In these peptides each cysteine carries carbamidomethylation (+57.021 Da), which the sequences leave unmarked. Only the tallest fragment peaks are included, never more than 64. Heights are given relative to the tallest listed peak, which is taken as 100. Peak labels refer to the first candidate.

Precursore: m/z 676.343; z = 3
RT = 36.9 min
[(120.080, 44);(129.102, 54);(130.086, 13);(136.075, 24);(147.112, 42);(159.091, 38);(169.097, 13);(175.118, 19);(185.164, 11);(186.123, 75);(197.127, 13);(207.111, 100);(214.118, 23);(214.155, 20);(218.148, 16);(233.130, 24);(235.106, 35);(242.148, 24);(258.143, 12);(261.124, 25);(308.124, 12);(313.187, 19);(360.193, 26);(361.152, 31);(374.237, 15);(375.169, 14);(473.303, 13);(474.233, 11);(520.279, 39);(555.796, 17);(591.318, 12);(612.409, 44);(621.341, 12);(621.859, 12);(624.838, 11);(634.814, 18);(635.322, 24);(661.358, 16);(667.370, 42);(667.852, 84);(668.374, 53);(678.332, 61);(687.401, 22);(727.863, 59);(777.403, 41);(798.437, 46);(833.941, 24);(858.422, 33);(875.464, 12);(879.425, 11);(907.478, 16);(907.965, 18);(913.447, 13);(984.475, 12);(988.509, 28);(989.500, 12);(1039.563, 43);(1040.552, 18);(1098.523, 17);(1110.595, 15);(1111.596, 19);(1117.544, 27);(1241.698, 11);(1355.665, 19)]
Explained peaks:
| m/z | ion |
|---|---|
| 175.12 | y1 |
| 186.12 | a2 |
| 214.12 | b2 |
| 258.14 | internal-SGL |
| 360.19 | internal-VM[Oxidation]L |
| 361.15 | b3 |
| 474.23 | b4 |
| 634.81 | y12^2+ |
| 635.32 | y12^2+ 13C |
| 661.36 | y6 |
| 678.33 | y13^2+ |
| 727.86 | y14^2+ |
| 777.40 | y15^2+ |
| 833.94 | y16^2+ |
| 875.46 | y17-CH4SO^2+ |
| 907.48 | y17^2+ |
| 913.45 | y8 |
| 984.48 | y9 |
| 1098.52 | y10 |
| 1355.67 | y13 |
Rank 1: NVM[Oxidation]LVVSGLNADHATSVQR
Conf.: fairly confident, 90%
Modified residues: oxidation on M3 | Calculated mass: 2026.0266 Da | Bond coverage: 11 of 18

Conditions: The origin of the sample is Caenorhabditis elegans. Sample conditions: material: embryos; treatment: heat stress (26 °C); extract: GFP-Trap immunoprecipitation. Proteins were cut into peptides with trypsin. Fragmentation by HCD; spectra measured on Orbitrap Exploris 480.